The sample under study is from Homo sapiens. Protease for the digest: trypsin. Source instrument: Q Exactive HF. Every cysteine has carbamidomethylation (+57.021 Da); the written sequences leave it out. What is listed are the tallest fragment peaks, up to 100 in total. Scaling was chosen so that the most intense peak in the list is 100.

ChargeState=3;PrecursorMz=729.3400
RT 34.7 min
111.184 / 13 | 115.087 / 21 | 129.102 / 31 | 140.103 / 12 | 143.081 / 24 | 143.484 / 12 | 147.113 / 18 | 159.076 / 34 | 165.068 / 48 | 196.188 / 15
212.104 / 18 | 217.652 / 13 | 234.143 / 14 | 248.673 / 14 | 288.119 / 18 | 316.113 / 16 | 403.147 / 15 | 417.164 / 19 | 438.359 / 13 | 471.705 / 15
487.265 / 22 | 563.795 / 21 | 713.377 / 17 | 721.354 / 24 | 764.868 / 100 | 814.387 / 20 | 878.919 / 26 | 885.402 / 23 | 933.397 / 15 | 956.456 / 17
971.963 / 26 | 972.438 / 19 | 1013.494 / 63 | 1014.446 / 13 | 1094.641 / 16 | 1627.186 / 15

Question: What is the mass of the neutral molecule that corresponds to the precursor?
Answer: (m/z − 1.00728) × 3 = 2184.998 Da.

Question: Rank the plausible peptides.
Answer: AATGEEVSAEDLGGADLHCRK (almost certain)

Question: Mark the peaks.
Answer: 147.113: y1 +K | 713.377: y5 | 956.456: y8 +GAD | 1013.494: y9 +G | 563.795: y10(2+) +L | 721.354: y13(2+) +AED | 764.868: y14(2+) +S | 814.387: y15(2+) +V | 878.919: y16(2+) +E | 971.963: y18(2+) +GE | 143.081: b2 +AA | 129.102: y1-18 | 933.397: b19-18(2+) | 115.087: a2 | 159.076: int. TG | 288.119: int. TGE | 316.113: int. GEE | 403.147: int. SAED | 417.164: int. TGEE